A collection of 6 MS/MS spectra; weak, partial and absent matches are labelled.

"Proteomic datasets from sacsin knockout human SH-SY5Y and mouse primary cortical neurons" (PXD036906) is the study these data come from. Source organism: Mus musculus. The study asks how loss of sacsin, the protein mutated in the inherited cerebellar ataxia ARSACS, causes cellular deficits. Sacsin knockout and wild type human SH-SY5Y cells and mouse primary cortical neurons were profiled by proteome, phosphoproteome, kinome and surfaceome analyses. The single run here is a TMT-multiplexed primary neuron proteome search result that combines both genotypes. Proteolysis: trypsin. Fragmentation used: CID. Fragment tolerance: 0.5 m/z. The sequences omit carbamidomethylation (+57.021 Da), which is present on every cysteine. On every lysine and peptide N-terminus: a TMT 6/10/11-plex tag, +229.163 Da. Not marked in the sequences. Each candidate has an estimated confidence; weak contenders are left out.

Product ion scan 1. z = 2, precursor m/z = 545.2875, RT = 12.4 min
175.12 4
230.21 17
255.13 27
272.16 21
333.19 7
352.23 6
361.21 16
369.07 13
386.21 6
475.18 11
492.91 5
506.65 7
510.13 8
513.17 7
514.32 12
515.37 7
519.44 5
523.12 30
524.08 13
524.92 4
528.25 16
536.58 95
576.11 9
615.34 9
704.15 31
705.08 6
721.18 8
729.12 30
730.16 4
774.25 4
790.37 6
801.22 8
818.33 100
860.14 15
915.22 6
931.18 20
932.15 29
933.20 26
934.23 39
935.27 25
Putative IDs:
1. MNTQNPR | 0.99
PTMs: only the fixed ones | Calculated mass: 1088.5600 Da | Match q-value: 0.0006 | Source protein: Inositol polyphosphate 5-phosphatase OCRL (Ocrl, Q6NVF0)
Fragment matches: y1 +R (175.12); y2 +P (272.16); y3 +N (386.21); y4 +Q (514.32); y5 +T (615.34); y6 +N (729.12); b1 +M (361.21); b2 +N (475.18); b3 +T (576.11); b4 +Q (704.15); b5 +N (818.33); b6 +P (915.22); y2-NH3 (255.13); y3-NH3 (369.07); b5-NH3 (801.22); a1 (333.19); a5 (790.37); p-H2O^2 (536.58); b4 isotope (705.08); y6 isotope (730.16)

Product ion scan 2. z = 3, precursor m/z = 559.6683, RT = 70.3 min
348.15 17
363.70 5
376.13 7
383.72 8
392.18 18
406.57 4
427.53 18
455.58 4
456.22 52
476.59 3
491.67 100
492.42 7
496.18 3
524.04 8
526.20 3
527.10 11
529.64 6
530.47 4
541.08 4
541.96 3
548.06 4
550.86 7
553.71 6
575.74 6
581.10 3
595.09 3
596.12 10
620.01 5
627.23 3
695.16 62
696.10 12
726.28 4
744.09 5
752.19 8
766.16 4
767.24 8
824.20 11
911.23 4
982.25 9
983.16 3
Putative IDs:
1. ALVDLAVAPAPAPSR | 0.60
Fragment matches: y5 (527.10); y7 +PA (695.16); y7^2 (348.15); y8 +A (766.16); y8^2 (383.72); b7^2 (456.22); b8 +A (982.25); b8^2 (491.67); b10^2 +PA (575.74); y6-NH3 (581.10); y7 isotope (696.10); b8 isotope (983.16)

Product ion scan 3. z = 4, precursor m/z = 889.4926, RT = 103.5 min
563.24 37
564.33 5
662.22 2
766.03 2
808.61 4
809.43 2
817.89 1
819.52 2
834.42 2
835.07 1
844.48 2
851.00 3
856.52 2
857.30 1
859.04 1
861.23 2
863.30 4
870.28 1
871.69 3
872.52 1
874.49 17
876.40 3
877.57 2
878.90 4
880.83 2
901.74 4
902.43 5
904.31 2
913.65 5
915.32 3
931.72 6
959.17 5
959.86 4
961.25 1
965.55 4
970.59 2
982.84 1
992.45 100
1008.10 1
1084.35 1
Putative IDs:
1. GADGKPPSLTLAASTPGPEETLTAATVPPPPR | 0.60
Fragment matches: y5 (563.24); y8 +ATV (834.42); b15^2 (913.65); y5 isotope (564.33)

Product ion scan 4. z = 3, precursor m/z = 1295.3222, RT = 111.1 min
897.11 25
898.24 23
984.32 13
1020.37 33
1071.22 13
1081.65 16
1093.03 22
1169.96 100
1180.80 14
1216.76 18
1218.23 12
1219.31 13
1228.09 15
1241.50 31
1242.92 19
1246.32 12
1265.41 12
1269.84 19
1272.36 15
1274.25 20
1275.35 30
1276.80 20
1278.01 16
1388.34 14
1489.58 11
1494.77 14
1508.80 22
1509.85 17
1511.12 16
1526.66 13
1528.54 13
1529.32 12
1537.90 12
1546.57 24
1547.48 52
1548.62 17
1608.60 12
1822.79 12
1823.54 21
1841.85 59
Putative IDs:
1. ANYLSQALQAGTVWINCYDVFGAQSPFGGYK | 0.90
PTMs: only the fixed ones | Calculated mass: 3882.9445 Da | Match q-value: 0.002 | Source protein: Aldehyde dehydrogenase, mitochondrial (Aldh2, P47738)
Fragment matches: y7 (984.32); y16^2 (1020.37); y18^2 +WI (1169.96); y19^2 +V (1219.31); y20^2 +T (1269.84); y25^2 (1489.58)

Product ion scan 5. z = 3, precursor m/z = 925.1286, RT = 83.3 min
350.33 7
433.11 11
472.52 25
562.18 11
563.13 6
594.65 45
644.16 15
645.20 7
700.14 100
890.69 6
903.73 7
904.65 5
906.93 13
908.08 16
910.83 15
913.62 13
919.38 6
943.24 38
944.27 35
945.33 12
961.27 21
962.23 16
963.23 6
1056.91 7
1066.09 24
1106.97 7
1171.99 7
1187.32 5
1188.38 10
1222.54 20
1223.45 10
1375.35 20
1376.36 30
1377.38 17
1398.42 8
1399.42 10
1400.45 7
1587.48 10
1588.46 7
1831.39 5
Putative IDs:
1. TPTDESTPTSEPNPFPFHEGK | 0.90
PTMs: only the fixed ones | Calculated mass: 2772.3648 Da | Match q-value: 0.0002 | Source protein: 480-kDa ankyrinG (Ank3, W6PPR4)
Fragment matches: y2 +GK (433.11); y3 +E (562.18); y4^2 +H (350.33); y8 (1187.32); y8^2 (594.65); y10 +PN (1398.42); y10^2 (700.14); y20^2 (1222.54); b4 (644.16); b7 +EST (961.27); b11 (1375.35); b18^2 (1106.97); y14^2 or b15-H2O^2 (906.93); y6 or b7-H2O (943.24); b4 isotope (645.20); b7 isotope (962.23)

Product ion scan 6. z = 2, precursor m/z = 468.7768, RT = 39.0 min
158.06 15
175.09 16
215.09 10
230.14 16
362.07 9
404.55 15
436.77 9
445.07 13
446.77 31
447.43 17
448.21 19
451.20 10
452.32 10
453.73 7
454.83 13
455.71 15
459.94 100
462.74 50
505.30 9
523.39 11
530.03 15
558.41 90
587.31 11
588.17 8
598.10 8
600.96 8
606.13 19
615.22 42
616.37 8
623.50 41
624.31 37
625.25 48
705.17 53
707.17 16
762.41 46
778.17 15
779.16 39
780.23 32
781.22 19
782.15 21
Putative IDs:
1. GGTLFGR | 0.45
2. SAGIGFR | 0.40
The evidence is split between these peptides.
Fragment matches for the leading candidate: y1 +R (175.09); b3 +GGT (445.07); b4 +L (558.41); b5 +F (705.17); b6 +G (762.41); y1-NH3 (158.06); y2-NH3 (215.09); y3-NH3 (362.07); p-H2O^2 (459.94)